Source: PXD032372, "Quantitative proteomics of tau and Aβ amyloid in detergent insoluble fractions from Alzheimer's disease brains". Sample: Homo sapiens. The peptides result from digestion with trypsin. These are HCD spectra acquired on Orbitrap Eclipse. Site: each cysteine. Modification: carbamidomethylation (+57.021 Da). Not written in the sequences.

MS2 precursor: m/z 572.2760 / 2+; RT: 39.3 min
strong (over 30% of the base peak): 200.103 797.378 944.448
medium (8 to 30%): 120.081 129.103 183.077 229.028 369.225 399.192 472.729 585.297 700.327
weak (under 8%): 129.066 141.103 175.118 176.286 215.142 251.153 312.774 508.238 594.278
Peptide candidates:
  AQFPDSEPPR: near certain
Mods: none
Formula: C50H74N14O17
Monoisotopic mass: 1142.5356 Da
Matched intensity: 82%
Observed mass: 1142.537 Da
Assignments: 797.38 y7, 200.10 b2, 944.45 y8, 399.19 y7(2+), 585.30 y5, 369.23 y3, 700.33 y6, 183.08 b2-NH3, 120.08 imm F, 472.73 y8(2+), 175.12 y1